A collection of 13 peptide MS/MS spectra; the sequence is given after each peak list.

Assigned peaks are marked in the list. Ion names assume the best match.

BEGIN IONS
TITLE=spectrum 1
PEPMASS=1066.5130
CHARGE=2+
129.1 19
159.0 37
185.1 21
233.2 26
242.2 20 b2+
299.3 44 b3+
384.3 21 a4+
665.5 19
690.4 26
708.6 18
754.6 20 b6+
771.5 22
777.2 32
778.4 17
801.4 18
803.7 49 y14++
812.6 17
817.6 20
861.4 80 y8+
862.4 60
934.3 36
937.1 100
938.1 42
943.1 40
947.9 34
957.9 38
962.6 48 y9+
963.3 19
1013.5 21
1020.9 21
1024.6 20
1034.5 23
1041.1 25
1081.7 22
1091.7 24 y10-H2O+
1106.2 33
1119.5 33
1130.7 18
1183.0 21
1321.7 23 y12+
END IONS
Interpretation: LQGINC[+125.0477]GPDFTPSFANLGR [0.90]
Taxon: Homo sapiens

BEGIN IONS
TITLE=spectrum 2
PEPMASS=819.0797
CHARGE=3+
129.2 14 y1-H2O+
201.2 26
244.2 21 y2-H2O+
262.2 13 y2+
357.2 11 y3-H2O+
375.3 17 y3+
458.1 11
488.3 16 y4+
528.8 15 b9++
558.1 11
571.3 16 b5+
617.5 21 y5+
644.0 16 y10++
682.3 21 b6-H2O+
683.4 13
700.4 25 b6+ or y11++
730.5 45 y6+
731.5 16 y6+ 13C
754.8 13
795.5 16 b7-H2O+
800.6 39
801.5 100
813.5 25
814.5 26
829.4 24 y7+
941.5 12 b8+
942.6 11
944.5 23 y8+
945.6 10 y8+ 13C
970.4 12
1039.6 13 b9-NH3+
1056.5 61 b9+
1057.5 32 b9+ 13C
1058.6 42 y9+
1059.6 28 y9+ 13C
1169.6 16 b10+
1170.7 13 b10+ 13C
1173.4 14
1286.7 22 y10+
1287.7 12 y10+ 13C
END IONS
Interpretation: EKIEAELQDIC[+125.0477]NDVLELLDK [0.90]
Taxon: Homo sapiens

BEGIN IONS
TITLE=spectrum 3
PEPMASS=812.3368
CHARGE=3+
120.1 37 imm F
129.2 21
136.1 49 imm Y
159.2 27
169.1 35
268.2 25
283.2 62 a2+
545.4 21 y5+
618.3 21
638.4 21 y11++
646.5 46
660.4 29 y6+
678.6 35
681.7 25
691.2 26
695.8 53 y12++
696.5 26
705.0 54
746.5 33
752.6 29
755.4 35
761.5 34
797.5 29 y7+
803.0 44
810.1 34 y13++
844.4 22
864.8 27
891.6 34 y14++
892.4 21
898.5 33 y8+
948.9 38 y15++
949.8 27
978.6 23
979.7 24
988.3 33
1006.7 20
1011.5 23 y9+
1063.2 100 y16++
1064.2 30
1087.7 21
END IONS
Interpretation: FYC[+125.0477]DYC[+125.0477]DTYLTHDSPSVR [0.90]
Taxon: Homo sapiens

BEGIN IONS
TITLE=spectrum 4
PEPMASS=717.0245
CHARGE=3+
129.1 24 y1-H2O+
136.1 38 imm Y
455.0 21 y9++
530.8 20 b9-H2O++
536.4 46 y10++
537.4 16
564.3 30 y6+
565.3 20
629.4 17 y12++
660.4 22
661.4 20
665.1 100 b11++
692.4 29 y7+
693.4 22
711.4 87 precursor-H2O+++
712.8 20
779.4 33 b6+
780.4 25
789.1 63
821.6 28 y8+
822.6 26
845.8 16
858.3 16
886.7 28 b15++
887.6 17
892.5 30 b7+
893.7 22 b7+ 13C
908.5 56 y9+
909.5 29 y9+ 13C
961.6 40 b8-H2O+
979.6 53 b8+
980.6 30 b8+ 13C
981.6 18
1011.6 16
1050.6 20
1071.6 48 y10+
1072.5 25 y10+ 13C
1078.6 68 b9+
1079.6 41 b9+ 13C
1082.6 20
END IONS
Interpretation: [+42.0106]-AC[+125.0477]ARPLISVYSEKGESSGK [0.90]
Taxon: Homo sapiens

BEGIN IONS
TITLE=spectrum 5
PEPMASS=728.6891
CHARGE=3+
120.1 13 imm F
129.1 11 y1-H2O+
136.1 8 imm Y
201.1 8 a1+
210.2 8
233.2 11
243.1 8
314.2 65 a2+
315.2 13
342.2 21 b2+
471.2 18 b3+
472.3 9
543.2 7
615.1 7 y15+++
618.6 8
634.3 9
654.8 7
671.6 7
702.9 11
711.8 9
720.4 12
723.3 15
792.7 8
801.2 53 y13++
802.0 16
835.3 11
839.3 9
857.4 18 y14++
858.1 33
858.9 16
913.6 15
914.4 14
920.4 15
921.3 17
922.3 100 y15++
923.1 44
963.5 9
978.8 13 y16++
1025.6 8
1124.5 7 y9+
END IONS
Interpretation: C[+125.0477]LELFSELAEDKENYKK [0.90]
Taxon: Homo sapiens

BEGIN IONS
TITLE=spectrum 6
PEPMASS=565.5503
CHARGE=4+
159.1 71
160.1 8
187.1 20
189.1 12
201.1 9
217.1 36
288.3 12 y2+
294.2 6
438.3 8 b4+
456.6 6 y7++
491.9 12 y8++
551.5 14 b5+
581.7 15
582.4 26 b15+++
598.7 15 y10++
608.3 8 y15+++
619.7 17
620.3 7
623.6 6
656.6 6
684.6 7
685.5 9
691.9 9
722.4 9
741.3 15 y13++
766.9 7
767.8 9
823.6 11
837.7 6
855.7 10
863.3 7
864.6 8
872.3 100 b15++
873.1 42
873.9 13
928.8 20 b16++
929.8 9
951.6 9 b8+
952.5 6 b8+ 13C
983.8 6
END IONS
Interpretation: KPLVLC[+125.0477]GDLNVAHEEIDLR [0.90]
Taxon: Homo sapiens

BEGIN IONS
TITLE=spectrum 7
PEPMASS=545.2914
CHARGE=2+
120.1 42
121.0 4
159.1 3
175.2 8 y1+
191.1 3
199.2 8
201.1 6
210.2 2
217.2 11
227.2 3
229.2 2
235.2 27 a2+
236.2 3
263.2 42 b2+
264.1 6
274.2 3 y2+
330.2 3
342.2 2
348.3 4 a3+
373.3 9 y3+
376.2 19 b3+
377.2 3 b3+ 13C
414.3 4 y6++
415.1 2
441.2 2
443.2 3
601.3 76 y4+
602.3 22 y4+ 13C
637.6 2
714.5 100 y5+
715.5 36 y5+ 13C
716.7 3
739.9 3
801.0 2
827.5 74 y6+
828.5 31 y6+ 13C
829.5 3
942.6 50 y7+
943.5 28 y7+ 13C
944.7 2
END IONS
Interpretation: FDILC[+125.0477]VVR [0.90]
Taxon: Homo sapiens

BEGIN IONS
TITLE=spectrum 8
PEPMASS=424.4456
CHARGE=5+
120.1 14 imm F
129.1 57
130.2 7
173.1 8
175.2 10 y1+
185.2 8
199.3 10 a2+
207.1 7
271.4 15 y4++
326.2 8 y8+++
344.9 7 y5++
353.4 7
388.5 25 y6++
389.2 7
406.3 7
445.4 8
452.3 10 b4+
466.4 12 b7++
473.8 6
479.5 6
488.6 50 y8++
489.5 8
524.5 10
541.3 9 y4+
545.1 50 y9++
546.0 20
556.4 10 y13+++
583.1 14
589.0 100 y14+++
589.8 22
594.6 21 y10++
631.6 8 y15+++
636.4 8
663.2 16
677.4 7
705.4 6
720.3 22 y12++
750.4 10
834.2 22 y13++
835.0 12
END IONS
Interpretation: IIKPC[+125.0477]NHVLSLSFPIRR [0.90]

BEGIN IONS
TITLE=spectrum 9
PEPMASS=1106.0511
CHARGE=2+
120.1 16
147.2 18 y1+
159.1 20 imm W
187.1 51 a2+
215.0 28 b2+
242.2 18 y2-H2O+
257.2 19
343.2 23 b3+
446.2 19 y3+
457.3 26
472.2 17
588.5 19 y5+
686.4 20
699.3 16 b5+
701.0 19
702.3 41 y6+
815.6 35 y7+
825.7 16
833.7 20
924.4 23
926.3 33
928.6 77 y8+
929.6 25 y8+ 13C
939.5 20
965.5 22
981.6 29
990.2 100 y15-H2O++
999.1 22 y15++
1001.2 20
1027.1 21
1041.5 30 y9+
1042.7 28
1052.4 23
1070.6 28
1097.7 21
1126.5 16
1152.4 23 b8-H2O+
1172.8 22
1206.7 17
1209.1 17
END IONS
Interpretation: TIQQC[+125.0477]C[+125.0477]ENILLNAAWLK [0.90]
Taxon: Homo sapiens

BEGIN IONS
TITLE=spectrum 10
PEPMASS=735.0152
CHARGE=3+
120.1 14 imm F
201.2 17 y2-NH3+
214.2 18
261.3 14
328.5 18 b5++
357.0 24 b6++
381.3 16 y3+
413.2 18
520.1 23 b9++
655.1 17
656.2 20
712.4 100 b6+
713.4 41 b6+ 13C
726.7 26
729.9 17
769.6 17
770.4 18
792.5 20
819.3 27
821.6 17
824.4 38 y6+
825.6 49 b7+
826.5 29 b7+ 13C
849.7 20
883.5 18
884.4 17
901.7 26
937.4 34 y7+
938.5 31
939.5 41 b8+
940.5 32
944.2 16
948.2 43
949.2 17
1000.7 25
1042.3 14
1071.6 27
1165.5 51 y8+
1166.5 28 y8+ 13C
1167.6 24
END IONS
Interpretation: HFIEQGINVC[+125.0477]LC[+125.0477]QSYAK [0.90]
Taxon: Homo sapiens

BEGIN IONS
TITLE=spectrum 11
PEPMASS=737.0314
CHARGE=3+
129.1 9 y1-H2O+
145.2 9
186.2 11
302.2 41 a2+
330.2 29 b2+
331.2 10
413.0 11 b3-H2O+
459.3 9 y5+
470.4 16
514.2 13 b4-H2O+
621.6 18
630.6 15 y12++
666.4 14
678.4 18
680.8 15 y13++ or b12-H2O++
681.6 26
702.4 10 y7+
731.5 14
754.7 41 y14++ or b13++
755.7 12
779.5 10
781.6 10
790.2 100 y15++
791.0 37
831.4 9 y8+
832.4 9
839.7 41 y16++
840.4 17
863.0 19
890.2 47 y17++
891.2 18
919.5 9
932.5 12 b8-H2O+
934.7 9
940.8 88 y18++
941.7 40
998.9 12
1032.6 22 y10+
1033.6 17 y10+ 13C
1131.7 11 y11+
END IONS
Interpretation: TC[+125.0477]TTVAFTQVNSEDKGALAK [0.90]
Taxon: Homo sapiens

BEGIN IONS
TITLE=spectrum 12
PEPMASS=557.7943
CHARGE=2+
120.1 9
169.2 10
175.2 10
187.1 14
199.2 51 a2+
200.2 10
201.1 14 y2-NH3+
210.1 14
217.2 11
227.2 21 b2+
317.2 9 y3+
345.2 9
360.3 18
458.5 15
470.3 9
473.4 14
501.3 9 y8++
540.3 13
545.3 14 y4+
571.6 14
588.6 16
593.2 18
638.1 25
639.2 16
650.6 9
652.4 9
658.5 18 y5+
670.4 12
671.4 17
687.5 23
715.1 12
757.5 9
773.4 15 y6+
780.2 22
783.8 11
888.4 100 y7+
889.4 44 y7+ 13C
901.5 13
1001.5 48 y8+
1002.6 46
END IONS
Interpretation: ILDDIC[+125.0477]VAK [0.90]
Taxon: Homo sapiens

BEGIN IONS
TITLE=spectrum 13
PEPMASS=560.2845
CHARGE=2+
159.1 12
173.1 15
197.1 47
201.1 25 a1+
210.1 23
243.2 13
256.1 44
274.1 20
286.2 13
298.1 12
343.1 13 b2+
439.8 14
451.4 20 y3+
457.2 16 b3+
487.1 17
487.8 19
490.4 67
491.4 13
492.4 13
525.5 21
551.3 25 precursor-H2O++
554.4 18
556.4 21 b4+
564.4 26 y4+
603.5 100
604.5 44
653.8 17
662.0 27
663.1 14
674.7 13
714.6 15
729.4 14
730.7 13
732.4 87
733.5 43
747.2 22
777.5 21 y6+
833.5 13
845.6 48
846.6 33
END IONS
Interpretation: C[+125.0477]NNVLYIR [0.90]
Taxon: Homo sapiens

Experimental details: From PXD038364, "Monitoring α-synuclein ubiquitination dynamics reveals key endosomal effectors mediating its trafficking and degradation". Sample origin: Homo sapiens. The digesting enzyme was trypsin. Low-resolution MS/MS; allow 0.5 m/z on fragment masses.